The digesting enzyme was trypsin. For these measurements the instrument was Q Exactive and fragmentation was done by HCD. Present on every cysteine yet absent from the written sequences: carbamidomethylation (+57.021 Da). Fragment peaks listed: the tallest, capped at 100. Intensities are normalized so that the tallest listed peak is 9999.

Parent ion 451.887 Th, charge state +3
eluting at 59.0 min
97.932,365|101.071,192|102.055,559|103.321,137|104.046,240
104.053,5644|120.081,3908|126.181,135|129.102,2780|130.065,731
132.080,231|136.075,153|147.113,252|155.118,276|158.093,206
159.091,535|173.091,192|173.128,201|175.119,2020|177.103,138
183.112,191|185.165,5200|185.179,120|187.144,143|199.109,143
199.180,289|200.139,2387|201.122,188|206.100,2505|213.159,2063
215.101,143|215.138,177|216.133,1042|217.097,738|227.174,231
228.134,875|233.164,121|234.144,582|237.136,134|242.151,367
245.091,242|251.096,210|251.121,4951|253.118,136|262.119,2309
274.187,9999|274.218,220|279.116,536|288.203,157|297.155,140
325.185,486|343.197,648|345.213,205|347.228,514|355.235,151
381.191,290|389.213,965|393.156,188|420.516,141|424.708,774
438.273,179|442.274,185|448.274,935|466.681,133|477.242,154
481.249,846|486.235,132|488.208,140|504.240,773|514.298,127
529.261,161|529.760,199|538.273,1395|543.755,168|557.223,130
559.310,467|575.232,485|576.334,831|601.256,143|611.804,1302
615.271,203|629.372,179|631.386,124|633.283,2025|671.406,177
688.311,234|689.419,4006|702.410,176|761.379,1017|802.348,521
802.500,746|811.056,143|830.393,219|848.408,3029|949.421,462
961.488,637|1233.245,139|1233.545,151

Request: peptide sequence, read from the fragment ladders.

From precursor m/z 451.887 and charge 3+, the neutral mass comes to 1352.639 Da.

The y ions, taken from the C-terminus, build up from water plus a proton (19.018):
y1 175.119: +156.101 = R
y2 274.187: +99.068 = V
y3 389.213: +115.026 = D
y4 504.240: +115.027 = D
y5 633.283: +129.043 = E
y6 761.379: +128.096 = K
y7 848.408: +87.029 = S
y8 961.488: +113.080 = L/I
Last y ion to MH+: 392.16 = a gap of unknown composition

Here is the b series, read from the N-terminus and starting from a proton (1.007):
b2 279.116: +278.109 = a mass that would fit D + Y, or F + M
b3 393.156: +114.040 = N

Result: {278.109}NLSKEDDVR, incomplete where a mass is shown. Read L as L or I.

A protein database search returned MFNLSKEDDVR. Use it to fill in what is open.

MF weighs 278.109, for the gap of 278.109.
The whole peptide comes to 1352.639 Da, against 1352.639 measured.

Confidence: 99%
Peak assignments: y(1) 175.119, y(2) 274.187, y(3) 389.213, y(4) 504.240, y(5) 633.283, y(6) 761.379, y(6) 2+ 381.191, y(7) 848.408, y(7) 2+ 424.708, y(8) 961.488, y(8) 2+ 481.249, y(9) 2+ 538.273, y(10) 2+ 611.804, b(2) 279.116, b(3) 393.156, y(1)-NH3 158.093, y(4)-H2O 486.235, y(5)-H2O 615.271, y(7)-H2O 830.393, y(9)-H2O 2+ 529.261, y(9)-NH3 2+ 529.760, a(2) 251.121, int(LS-CO) 173.128, int(LS-H2O) 183.112, int(NL-CO) 200.139, int(LS) 201.122, int(DV) 215.101, int(SK) 216.133, int(NL) 228.134, int(FN) 262.119, imm E 102.055, imm M 104.053, imm F 120.081
Probably co-isolated: VLLQTISK, 2+, precursor 451.29. Ions: y(1) 147.113, b(2) 213.159, y(2) 234.144, y(3) 347.228, y(4) 448.274, y(5) 576.334, y(6) 689.419, y(7) 802.500